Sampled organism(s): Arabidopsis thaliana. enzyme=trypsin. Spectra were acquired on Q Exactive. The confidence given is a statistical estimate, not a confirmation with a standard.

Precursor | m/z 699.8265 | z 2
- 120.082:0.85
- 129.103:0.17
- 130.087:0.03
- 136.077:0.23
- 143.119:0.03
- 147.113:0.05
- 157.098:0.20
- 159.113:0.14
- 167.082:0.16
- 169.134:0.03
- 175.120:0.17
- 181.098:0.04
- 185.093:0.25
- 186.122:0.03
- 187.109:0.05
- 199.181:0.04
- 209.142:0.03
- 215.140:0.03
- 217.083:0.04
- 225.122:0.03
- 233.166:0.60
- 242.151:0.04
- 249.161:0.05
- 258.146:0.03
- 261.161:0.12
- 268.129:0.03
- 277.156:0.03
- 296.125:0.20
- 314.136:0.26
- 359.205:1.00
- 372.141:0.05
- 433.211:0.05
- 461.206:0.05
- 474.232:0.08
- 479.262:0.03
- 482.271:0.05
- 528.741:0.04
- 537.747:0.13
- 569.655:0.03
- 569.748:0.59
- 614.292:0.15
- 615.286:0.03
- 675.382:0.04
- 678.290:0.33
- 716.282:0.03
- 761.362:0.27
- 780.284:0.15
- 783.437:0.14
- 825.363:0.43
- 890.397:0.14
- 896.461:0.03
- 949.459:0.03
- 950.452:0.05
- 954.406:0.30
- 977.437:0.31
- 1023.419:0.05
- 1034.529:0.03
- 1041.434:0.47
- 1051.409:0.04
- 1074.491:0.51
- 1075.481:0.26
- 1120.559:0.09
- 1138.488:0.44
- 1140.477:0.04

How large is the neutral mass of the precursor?
1397.638 Da [(m/z − 1.00728) × 2].

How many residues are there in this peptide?
The peptide is 12 residues long.

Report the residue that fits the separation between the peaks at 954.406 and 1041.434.
Peak-to-peak difference 87.028; matches serine (S), residue mass 87.032.

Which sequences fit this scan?
FLPSEFGM[Oxidation]DPSR 0.99

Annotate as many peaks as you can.
mz,ion
359.205,y3
120.082,imm. F
233.166,a2
569.748,y10(2+)
1074.491,y10-64
1041.434,y9
1138.488,y10
825.363,y7
678.290,y6
977.437,y9-64
954.406,y8
761.362,y7-64
314.136,int(PSE)
185.093,int(PS)
296.125,int(PSE-18)
157.098,int(PS-28)
175.120,y1
167.082,int(PS-18)
614.292,y6-64
537.747,y10-64(2+)
261.161,b2
474.232,y4
461.206,int(PSEF)
1023.419,y9-18
217.083,int(SE)

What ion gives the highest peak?
The peak at m/z 359.205 comes from y3, that is, the last 3 residues (PSR), charge 1+.

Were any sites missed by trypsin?
None were missed.